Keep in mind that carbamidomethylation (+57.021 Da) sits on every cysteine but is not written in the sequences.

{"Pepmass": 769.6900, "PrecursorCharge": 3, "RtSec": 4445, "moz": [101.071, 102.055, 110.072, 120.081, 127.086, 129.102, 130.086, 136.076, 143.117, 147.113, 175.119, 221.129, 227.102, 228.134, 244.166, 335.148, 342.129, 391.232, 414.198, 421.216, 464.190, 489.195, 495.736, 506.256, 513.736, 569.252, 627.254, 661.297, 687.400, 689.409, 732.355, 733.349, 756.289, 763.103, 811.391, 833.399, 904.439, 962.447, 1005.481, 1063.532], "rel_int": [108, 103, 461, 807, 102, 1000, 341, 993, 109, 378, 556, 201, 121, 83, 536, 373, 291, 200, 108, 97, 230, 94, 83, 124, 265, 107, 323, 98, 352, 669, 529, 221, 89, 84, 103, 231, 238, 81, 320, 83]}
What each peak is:
102.055,immonium E
120.081,immonium F
129.102,y1-H2O
130.086,y1-NH3
136.076,immonium Y
147.113,y1
227.102,int PE
244.166,y2
342.129,int PED
391.232,y3
489.195,int PEDF
506.256,y4
569.252,b10-H2O^2
732.355,y6
833.399,y7
904.439,y8
1005.481,y9
Proposed peptide: M(+15.99)TKREDGGYTFTATPEDFPK 90%
Modifications: oxidation on M1
Chemical formula: C101H151N25O35S
Theoretical neutral mass: 2306.0525 Da
Precursor mass error: -1.9 ppm
Intensity explained: 57%
Source protein: Transducin beta-like protein 2 (TBL2, Q9Y4P3)
Species: Homo sapiens

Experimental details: Derived from Homo sapiens. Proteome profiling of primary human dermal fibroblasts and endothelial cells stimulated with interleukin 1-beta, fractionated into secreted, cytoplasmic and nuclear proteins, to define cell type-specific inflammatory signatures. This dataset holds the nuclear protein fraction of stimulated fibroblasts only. Experimental condition: material: fibroblast cells; treatment: interleukin 1-beta; extract: nuclear protein fraction; method: data-dependent LC-MS/MS, Q Exactive, label-free. Digestion protease: trypsin. The data were collected using HCD fragmentation.